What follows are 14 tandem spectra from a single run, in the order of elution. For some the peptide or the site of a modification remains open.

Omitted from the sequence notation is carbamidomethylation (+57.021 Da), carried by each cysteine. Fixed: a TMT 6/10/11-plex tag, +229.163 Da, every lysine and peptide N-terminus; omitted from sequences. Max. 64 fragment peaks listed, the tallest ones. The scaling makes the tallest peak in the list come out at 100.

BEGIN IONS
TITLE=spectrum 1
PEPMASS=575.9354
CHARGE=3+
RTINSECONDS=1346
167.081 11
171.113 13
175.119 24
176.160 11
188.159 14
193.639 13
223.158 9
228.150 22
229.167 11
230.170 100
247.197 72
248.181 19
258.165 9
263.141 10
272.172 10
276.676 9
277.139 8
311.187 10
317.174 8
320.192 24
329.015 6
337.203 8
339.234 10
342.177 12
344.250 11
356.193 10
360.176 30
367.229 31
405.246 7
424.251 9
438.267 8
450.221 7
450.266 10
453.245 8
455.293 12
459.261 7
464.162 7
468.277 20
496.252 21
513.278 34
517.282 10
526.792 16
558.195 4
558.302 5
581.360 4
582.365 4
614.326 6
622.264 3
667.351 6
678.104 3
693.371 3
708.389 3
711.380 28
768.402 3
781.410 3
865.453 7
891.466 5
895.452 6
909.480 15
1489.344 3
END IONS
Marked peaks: y1 at 175.119; b1++ at 193.639; b2-H3PO4++ at 228.150; cleaved tag at 230.170; b3-H3PO4++ at 276.676; b2++ at 277.139; y3-NH3 at 342.177; y7++ at 356.193; b4-H3PO4++ at 360.176; b2-H3PO4 at 455.293; y5-NH3 at 496.252; y5 at 513.278; y6 at 614.326; y7-H2O at 693.371; y7 at 711.380; y9-H2O at 891.466; y9 at 909.480
Proposed peptides: {"RS[Phospho]PS[Phospho]PTPTPGPSR": 0.98}

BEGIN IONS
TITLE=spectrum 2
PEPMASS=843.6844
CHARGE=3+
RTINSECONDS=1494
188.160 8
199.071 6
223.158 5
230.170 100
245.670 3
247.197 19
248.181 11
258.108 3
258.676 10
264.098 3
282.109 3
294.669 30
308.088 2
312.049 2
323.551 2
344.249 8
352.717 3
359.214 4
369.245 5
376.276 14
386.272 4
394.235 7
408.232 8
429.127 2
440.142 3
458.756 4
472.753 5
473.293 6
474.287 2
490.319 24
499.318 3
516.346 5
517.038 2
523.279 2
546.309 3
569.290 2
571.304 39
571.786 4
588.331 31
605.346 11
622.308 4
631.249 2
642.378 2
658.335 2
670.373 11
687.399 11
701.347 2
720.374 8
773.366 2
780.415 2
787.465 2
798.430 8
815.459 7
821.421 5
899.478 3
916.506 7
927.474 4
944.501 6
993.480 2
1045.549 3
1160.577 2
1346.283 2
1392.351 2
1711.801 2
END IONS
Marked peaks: cleaved tag at 230.170; int(QE) at 258.108; b3++ at 294.669; y1 at 376.276; b1 at 386.272; b5++ at 408.232; b6++ at 472.753; y2-NH3 at 473.293; y2 at 490.319; b3-NH3 at 571.304; b8-H3PO4++ at 571.786; b3 at 588.331; y3 at 605.346; b4-NH3 at 670.373; b4 at 687.399; y4 at 720.374; a5 at 787.465; b5-NH3 at 798.430; b5 at 815.459; y5 at 821.421; a6 at 916.506; b6-NH3 at 927.474; b6 at 944.501
Proposed peptides: {"RSDVQEES[Phospho]EGS[Phospho]DTDDNK": 0.95}

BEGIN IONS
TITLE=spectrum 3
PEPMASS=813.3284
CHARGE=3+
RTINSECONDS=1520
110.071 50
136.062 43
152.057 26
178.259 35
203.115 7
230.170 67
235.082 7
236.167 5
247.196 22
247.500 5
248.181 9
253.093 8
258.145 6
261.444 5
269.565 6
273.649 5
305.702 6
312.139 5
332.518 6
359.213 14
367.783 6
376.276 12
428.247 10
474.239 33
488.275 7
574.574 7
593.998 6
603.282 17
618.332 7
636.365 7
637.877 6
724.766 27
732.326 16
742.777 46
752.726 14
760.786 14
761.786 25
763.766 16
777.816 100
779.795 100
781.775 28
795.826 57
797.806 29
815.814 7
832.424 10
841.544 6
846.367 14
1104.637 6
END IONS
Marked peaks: imm(H) at 110.071; cleaved tag at 230.170; b1 at 359.213; y1 at 376.276; b2 at 474.239; b3 at 603.282; b4 at 732.326; y5-H3PO4 at 832.424; b5 at 846.367
Proposed peptides: {"EDEENTS[Phospho]AADHS[Phospho]EEEK": 0.55, "EDEENT[Phospho]SAADHS[Phospho]EEEK": 0.30}

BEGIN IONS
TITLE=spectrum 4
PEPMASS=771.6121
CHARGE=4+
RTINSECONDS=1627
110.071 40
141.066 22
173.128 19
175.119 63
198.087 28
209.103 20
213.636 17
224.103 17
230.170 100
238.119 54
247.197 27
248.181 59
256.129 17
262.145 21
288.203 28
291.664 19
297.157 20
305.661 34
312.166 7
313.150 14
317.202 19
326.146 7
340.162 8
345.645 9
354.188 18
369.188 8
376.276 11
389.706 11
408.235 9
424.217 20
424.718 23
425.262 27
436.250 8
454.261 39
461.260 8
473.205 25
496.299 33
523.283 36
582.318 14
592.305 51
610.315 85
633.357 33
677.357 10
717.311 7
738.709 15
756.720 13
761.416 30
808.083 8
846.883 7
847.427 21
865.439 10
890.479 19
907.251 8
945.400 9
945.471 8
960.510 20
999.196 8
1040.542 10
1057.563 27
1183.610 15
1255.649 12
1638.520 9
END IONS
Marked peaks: imm(H) at 110.071; y1 at 175.119; int(HA) at 209.103; cleaved tag at 230.170; int(SPA-H2O) at 238.119; int(SPA) at 256.129; b3-H3PO4++ at 262.145; y2 at 288.203; int(PAQ) at 297.157; b4-H3PO4++ at 305.661; b1 at 317.202; b4-H2O++ at 345.645; b5-H3PO4++ at 354.188; b6-H3PO4++ at 389.706; y3-NH3 at 408.235; y3 at 425.262; b2-H2O at 436.250; b2 at 454.261; b7-H2O++ at 473.205; y4 at 496.299; b3-H3PO4 at 523.283; y11-H3PO4++ at 592.305; b4-H3PO4 at 610.315; y5 at 633.357; y6 at 761.416; y17-NH3++ at 846.883; b7-H3PO4 at 865.439; b7-H2O at 945.400; y8 at 960.510; y9-NH3 at 1040.542; y9 at 1057.563; y11-H3PO4 at 1183.610
Proposed peptides: {"SHS[Phospho]SPASLQLGTGAGAAGS[Phospho]PAQQHAHLR": 0.50, "SHSS[Phospho]PASLQLGTGAGAAGS[Phospho]PAQQHAHLR": 0.40}

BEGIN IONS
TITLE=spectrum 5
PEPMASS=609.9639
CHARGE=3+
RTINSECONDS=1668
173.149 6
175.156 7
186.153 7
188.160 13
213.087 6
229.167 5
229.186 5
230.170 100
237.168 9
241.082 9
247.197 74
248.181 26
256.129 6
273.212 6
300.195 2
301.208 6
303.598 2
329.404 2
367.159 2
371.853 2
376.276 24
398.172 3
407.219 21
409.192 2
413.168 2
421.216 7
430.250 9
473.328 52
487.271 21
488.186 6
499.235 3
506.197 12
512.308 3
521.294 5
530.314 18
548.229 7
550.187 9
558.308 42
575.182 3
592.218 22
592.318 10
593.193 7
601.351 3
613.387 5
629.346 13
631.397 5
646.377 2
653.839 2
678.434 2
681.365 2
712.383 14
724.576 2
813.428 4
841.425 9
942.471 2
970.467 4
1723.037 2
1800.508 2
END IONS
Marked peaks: cleaved tag at 230.170; y2++ at 237.168; int(GTP) at 256.129; a1 at 273.212; b1 at 301.208; y1 at 376.276; b2 at 430.250; y2 at 473.328; b3 at 487.271; a4 at 530.314; b4 at 558.308; a5 at 601.351; y4-H2O at 613.387; b5 at 629.346; y4 at 631.397; b6-H3PO4 at 712.383; b7-H3PO4 at 841.425; b8-H3PO4 at 970.467
Proposed peptides: {"AEGAAT[Phospho]EEEGTPK": 0.98}

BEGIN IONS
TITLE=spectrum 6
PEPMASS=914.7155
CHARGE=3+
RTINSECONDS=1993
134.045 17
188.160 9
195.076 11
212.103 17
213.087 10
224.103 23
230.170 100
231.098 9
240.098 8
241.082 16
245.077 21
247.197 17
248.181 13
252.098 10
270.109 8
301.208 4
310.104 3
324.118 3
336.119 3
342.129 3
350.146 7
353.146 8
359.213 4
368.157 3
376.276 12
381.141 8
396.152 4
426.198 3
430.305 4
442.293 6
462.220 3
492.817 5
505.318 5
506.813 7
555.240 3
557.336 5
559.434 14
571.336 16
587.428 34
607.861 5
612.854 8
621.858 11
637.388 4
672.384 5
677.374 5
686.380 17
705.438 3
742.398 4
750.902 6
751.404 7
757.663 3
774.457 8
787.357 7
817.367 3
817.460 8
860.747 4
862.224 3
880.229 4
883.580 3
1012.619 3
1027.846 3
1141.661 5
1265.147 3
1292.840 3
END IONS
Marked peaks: y1 at 134.045; cleaved tag at 230.170; y2-H2O at 245.077; int(PAQE) at 426.198; b4++ at 442.293; b5++ at 506.813; int(PAQEE) at 555.240; a1 at 559.434; b6++ at 571.336; b1 at 587.428; b7-H2O++ at 612.854; b7++ at 621.858; b8-H2O++ at 677.374; b8++ at 686.380; b9++ at 750.902; b9++ isotope at 751.404; b4 at 883.580; b5 at 1012.619; b6 at 1141.661
Proposed peptides: {"KPAQEETEETSS[Phospho]QES[Phospho]AEED": 0.25, "KPAQEETEETS[Phospho]SQES[Phospho]AEED": 0.20, "KPAQEETEETS[Phospho]S[Phospho]QESAEED": 0.15, "KPAQEETEET[Phospho]SSQES[Phospho]AEED": 0.10}

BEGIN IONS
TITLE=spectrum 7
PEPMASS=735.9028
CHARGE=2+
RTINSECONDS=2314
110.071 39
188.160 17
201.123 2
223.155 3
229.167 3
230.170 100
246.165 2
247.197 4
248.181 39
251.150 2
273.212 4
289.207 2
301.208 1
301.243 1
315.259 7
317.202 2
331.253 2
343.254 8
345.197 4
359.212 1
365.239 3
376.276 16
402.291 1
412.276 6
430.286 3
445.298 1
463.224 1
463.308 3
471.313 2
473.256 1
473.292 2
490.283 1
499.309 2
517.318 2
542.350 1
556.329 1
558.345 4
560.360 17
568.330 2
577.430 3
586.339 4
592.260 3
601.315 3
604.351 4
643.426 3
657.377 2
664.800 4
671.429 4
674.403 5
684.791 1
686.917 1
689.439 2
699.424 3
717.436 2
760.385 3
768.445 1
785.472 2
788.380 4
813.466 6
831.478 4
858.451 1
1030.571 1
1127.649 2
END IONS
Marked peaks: cleaved tag at 230.170; a1 at 315.259; b1 at 343.254; y1 at 376.276; a2 at 402.291; b2-H2O at 412.276; b2 at 430.286; y2-H2O at 445.298; y2 at 463.308; b3-H2O at 499.309; b3 at 517.318; y3-H2O at 542.350; y3 at 560.360; b4-H3PO4 at 586.339; y4-NH3 at 657.377; y4 at 674.403; precursor-H3PO4++ at 686.917; b5-H3PO4 at 699.424; b6-H3PO4 at 813.466; y8-H3PO4 at 1030.571
Proposed peptides: {"LSSS[Phospho]LNPSK": 0.95}

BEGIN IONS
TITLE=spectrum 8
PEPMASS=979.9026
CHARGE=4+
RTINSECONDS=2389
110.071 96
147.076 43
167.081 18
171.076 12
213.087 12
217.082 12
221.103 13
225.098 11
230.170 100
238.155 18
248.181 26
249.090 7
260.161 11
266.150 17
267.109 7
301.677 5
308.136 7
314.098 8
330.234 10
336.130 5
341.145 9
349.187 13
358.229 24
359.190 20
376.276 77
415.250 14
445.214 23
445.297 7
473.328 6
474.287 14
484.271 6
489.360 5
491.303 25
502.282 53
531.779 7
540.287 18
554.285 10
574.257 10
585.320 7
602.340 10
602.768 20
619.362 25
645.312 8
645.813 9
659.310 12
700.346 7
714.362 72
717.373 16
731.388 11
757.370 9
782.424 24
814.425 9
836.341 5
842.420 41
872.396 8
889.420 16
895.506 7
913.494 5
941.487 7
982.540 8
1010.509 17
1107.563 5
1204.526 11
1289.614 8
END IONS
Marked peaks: imm(H) at 110.071; y1 at 147.076; cleaved tag at 230.170; y2 at 260.161; b3++ at 301.677; b4++ at 359.190; b6++ at 445.214; b8++ at 574.257; b3-NH3 at 585.320; b3 at 602.340; b9++ at 602.768; b10++ at 659.310; b4-NH3 at 700.346; b4 at 717.373; b5-NH3 at 757.370; b6-NH3 at 872.396; b6 at 889.420; b9 at 1204.526
Proposed peptides: {"TRDDGDEEGLLT[Phospho]HS[Phospho]EEELEHSQDTDADDGALQ": 0.35, "TRDDGDEEGLLT[Phospho]HSEEELEHS[Phospho]QDTDADDGALQ": 0.25, "TRDDGDEEGLLT[Phospho]HSEEELEHSQDT[Phospho]DADDGALQ": 0.15, "TRDDGDEEGLLTHS[Phospho]EEELEHS[Phospho]QDTDADDGALQ": 0.05}

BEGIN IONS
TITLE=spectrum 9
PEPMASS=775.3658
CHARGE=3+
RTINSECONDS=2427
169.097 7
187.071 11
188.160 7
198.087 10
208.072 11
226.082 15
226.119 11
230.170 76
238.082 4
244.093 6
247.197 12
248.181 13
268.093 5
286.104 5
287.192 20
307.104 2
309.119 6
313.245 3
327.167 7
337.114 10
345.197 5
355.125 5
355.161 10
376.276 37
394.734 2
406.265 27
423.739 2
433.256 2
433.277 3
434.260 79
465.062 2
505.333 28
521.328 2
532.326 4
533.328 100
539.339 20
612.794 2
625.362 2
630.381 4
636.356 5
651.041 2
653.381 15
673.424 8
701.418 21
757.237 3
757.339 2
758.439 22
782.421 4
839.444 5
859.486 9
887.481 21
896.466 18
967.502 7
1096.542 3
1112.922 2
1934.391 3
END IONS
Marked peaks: int(PA) at 169.097; int(GE) at 187.071; int(EN-H2O) at 226.082; int(PAG) at 226.119; cleaved tag at 230.170; int(EN) at 244.093; b1 at 287.192; int(PAGE) at 355.161; y1 at 376.276; a2 at 406.265; b2 at 434.260; a3 at 505.333; y2-H2O at 521.328; b3 at 533.328; y2 at 539.339; b4 at 630.381; y3-NH3 at 636.356; y3 at 653.381; a5 at 673.424; b5 at 701.418; b6 at 758.439; y4 at 782.421; y5 at 839.444; a7 at 859.486; b7 at 887.481; y6 at 896.466; y7 at 967.502; y8 at 1096.542
Proposed peptides: {"GFVPAGES[Phospho]SSEAGGENYK": 0.40, "GFVPAGESS[Phospho]SEAGGENYK": 0.35, "GFVPAGESSS[Phospho]EAGGENYK": 0.20}

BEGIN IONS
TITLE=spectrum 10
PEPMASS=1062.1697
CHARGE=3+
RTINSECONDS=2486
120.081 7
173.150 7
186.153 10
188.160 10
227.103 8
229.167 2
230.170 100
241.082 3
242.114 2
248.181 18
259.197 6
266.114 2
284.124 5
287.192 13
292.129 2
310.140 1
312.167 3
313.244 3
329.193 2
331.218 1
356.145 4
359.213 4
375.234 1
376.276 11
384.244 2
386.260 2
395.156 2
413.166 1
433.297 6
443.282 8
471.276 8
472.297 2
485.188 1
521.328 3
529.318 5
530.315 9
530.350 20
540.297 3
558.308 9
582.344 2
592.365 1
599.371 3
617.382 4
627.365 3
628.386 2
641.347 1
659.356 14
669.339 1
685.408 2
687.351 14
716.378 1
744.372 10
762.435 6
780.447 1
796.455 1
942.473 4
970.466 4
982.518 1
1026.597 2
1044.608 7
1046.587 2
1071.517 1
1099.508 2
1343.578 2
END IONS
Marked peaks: imm(F) at 120.081; cleaved tag at 230.170; int(SPG) at 242.114; a1 at 259.197; int(EGP-H2O) at 266.114; int(EGP) at 284.124; b1 at 287.192; int(PEE) at 356.145; y1 at 376.276; b2 at 384.244; int(EGPE) at 413.166; y2 at 433.297; a3 at 443.282; b3 at 471.276; int(PEEE) at 485.188; a4 at 530.315; y3 at 530.350; b4-H2O at 540.297; b4 at 558.308; y4-H2O at 599.371; y4 at 617.382; a5 at 659.356; b5-H2O at 669.339; b5 at 687.351; a6 at 716.378; b6 at 744.372; y5-H2O at 762.435; y5 at 780.447; a8 at 942.473; b8 at 970.466; a9 at 1071.517; b9 at 1099.508; b11 at 1343.578
Proposed peptides: {"GPSSEGPEEEDGEGFS[Phospho]FKYSPGK": 0.90, "GPSSEGPEEEDGEGFSFKYS[Phospho]PGK": 0.10}

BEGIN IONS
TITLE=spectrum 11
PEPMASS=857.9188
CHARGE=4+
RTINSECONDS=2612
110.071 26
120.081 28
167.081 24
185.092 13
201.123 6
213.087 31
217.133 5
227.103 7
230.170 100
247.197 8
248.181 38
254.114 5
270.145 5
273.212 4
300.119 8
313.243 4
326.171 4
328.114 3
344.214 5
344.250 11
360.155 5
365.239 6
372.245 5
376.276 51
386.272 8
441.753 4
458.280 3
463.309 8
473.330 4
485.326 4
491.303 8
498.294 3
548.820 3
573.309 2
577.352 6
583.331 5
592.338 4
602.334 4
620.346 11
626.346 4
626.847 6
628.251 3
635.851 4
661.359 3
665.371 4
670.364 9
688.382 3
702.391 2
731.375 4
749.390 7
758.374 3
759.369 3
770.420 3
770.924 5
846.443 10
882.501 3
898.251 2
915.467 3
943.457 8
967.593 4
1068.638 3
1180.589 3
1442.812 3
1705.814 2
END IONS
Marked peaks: imm(F) at 120.081; cleaved tag at 230.170; int(SPD) at 300.119; int(PDI) at 326.171; y1 at 376.276; b1 at 386.272; b6++ at 441.753; y2 at 491.303; b7++ at 498.294; b8++ at 548.820; b9-H3PO4++ at 583.331; y3-H2O at 602.334; y3 at 620.346; b10-H3PO4++ at 626.847; b11-H3PO4++ at 670.364; y4-H2O at 731.375; y4 at 749.390; b13-H3PO4++ at 770.420; b13-H3PO4++ isotope at 770.924; y5 at 846.443; b6 at 882.501; y6-H2O at 915.467
Proposed peptides: {"RPPSQSLTS[Phospho]SSLSSPDIFDSPSPEEDK": 0.45, "RPPSQSLTSS[Phospho]SLSSPDIFDSPSPEEDK": 0.25, "RPPSQSLTSSS[Phospho]LSSPDIFDSPSPEEDK": 0.20}

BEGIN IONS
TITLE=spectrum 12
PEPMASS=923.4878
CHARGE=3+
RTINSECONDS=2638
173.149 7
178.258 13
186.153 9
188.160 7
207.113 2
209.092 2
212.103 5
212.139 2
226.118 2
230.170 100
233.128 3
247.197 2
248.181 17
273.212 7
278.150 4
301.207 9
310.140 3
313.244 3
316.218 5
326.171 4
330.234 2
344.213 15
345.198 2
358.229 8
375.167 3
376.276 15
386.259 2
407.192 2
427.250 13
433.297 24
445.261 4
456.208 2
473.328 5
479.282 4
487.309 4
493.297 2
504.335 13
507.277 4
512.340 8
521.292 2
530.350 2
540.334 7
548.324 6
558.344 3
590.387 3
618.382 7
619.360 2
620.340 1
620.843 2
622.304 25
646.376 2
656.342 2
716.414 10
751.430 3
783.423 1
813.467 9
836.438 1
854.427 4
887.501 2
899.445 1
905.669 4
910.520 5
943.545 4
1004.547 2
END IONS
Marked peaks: cleaved tag at 230.170; int(PPD) at 310.140; a1 at 316.218; int(PLD) at 326.171; b1 at 344.213; y1 at 376.276; int(PPPD) at 407.192; a2 at 479.282; y2-NH3 at 487.309; y2 at 504.335; b2 at 507.277; int(PYK) at 618.382; y3 at 619.360; b6++ at 620.340; b6++ isotope at 620.843; b3 at 622.304; y4 at 716.414; y5 at 813.467; y6 at 910.520; int(PYKPLD) at 943.545
Proposed peptides: {"NYDPYKPLDIT[Phospho]PPPDQK": 0.90, "NYDPY[Phospho]KPLDITPPPDQK": 0.10}

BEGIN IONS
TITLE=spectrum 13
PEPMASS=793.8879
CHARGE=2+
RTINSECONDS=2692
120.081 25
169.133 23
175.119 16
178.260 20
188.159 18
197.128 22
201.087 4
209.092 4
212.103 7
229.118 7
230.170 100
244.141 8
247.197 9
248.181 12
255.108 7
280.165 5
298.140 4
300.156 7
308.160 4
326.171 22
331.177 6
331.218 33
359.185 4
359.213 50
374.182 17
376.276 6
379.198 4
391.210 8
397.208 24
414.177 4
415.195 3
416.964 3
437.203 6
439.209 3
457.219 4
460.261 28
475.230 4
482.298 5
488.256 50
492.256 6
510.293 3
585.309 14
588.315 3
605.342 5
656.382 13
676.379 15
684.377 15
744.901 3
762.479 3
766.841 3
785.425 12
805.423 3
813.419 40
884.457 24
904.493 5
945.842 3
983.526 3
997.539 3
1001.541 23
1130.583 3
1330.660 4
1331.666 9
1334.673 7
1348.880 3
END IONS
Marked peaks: imm(F) at 120.081; int(PV-CO) at 169.133; y1 at 175.119; int(PV) at 197.128; int(EA) at 201.087; int(VE) at 229.118; cleaved tag at 230.170; y2-H3PO4 at 244.141; int(VEA) at 300.156; int(EPV-H2O) at 308.160; int(EPV) at 326.171; a1 at 331.218; b1 at 359.213; y3-H3PO4 at 391.210; int(PVEA) at 397.208; a2 at 460.261; b2 at 488.256; y4-H3PO4 at 492.256; int(PVEAL) at 510.293; b3 at 585.309; y5-H3PO4 at 605.342; a4 at 656.382; y6-H3PO4 at 676.379; b4 at 684.377; precursor-H3PO4++ at 744.901; a5 at 785.425; y7-H3PO4 at 805.423; b5 at 813.419; b6 at 884.457; y8-H3PO4 at 904.493; b7 at 997.539; y9-H3PO4 at 1001.541; y10-H3PO4 at 1130.583
Proposed peptides: {"EEPVEALTFS[Phospho]R": 0.98}

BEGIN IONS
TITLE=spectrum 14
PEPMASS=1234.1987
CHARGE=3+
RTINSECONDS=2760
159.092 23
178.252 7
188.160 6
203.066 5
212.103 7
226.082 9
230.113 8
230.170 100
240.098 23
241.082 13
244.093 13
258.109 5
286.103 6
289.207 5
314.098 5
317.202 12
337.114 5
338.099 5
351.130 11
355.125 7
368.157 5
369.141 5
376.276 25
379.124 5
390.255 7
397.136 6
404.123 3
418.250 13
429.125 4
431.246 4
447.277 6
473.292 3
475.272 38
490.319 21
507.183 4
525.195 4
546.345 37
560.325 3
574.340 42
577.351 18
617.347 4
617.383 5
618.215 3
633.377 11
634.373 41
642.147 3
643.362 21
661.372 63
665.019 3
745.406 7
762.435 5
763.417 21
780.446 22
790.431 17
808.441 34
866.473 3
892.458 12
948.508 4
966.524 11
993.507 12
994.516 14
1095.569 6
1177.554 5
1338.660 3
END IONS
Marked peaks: imm(W) at 159.092; int(DS) at 203.066; int(TQ-H2O) at 212.103; int(TQ) at 230.113; cleaved tag at 230.170; int(EQ-H2O) at 240.098; int(QD) at 244.093; int(EQ) at 258.109; a1 at 289.207; b1 at 317.202; y1 at 376.276; a2 at 390.255; b2 at 418.250; a3 at 447.277; y2-NH3 at 473.292; b3 at 475.272; y2 at 490.319; a4 at 546.345; y3-NH3 at 560.325; b4 at 574.340; y3 at 577.351; y4-NH3 at 617.347; a5 at 633.377; y4 at 634.373; b5-H2O at 643.362; b5 at 661.372; y5-H2O at 745.406; y5 at 763.417; a6 at 780.446; b6-H2O at 790.431; b6 at 808.441; y6 at 892.458; a7 at 966.524; y7 at 993.507; b7 at 994.516; b8 at 1095.569; y9-H3PO4 at 1177.554; b10 at 1338.660
Proposed peptides: {"STGVSFWTQDSDENEQEQQS[Phospho]DTEEGSNK": 0.90, "STGVSFWTQDS[Phospho]DENEQEQQSDTEEGSNK": 0.05}

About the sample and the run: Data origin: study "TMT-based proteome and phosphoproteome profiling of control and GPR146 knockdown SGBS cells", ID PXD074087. Sample species: Homo sapiens. The protease used was trypsin. Spectra were recorded on Orbitrap Fusion Lumos using HCD fragmentation.